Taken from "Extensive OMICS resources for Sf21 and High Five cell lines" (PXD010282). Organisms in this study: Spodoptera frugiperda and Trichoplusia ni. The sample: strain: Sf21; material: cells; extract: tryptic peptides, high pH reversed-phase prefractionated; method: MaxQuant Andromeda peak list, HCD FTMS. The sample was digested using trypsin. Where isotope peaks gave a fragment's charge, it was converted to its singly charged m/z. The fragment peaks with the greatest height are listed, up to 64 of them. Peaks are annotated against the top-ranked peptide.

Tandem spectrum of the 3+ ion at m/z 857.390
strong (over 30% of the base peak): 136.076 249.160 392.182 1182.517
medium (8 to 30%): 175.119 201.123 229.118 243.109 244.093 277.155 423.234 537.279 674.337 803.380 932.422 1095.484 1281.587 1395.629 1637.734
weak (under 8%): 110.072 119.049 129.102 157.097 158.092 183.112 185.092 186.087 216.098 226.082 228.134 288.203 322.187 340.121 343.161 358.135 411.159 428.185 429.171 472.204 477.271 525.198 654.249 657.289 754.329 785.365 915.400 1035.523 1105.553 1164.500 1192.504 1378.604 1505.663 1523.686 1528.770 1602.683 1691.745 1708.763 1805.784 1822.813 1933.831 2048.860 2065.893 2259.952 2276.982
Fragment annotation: H immonium at 110.072, Y immonium at 136.076, y1-NH3 at 158.092, y1 at 175.119, int. NA at 186.087, int. ID-CO at 201.123, int. NT at 216.098, int. NE-H2O at 226.082, int. LN at 228.134, int. ID at 229.118, int. NQ at 243.109, int. NE at 244.093, a2 at 249.160, b2 at 277.155, y2 at 322.187, int. DLN at 343.161, int. NEN at 358.135, b3 at 392.182, y3 at 423.234, int. NENA at 429.171, int. DLNE at 472.204, y4 at 537.279, y5 at 674.337, y6-H2O at 785.365, y6 at 803.380, y7-NH3 at 915.400, y7 at 932.422, y8 at 1095.484, y9-H2O at 1164.500, y9 at 1182.517, y10 at 1281.587, y11-NH3 at 1378.604, y11 at 1395.629, y12-H2O at 1505.663, y12 at 1523.686, y13 at 1637.734, y14-NH3 at 1691.745, y14 at 1708.763, y15-NH3 at 1805.784, y15 at 1822.813, y16-H2O at 1933.831, y17-NH3 at 2048.860, y17 at 2065.893, y19-NH3 at 2276.982
Hits:
#1 YIDLNENANQNVSYEEHNTFR 99%
Chemical formula: C110H160N32O40
Calculated mass: 2569.1470 Da
Explained intensity: 92%
Observed mass: 2569.148 Da
Order taken from the database: Y1-I2, N5-E6